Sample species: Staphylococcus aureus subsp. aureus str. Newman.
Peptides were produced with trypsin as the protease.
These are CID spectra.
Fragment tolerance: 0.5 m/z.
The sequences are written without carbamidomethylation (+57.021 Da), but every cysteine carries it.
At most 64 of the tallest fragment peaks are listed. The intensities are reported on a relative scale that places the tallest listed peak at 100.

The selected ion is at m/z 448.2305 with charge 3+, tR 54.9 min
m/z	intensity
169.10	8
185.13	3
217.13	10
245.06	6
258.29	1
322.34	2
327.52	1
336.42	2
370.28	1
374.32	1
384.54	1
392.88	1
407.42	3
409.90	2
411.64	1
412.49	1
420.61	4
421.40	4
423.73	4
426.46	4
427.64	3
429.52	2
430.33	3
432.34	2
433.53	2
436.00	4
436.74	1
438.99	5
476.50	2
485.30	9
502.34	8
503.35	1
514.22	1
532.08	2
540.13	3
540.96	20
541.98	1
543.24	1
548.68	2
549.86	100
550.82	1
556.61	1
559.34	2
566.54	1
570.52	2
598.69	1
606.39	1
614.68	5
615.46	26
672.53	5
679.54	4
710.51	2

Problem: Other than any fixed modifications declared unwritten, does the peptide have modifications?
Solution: Yes, this peptide has a heavy SILAC label on K10 and a heavy SILAC label on R11.

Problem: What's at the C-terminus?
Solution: The residue is arginine (R).

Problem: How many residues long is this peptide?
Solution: 11 residues long.

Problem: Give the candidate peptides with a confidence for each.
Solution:
1. LMEESFEGVK[+8.0142]R[+10.0083]	0.98

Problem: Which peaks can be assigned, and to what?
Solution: y1 = 185.13, y9(2+) = 549.86, y10(2+) = 615.46, b2 = 245.06, y9-18(2+) = 540.96, a2 = 217.13, y8(2+) or b4-18 = 485.30

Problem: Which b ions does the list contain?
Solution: b2.

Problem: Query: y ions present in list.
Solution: y1, y9 and y10.

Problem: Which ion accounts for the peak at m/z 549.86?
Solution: Ion: y9(2+). m/z: 549.86. Corresponds to the last 9 residues (EESFEGVKR), charge 2+.

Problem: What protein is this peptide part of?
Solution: Type II NADH:quinone oxidoreductase (SAV0941, Q99VE0), residues 270 to 280.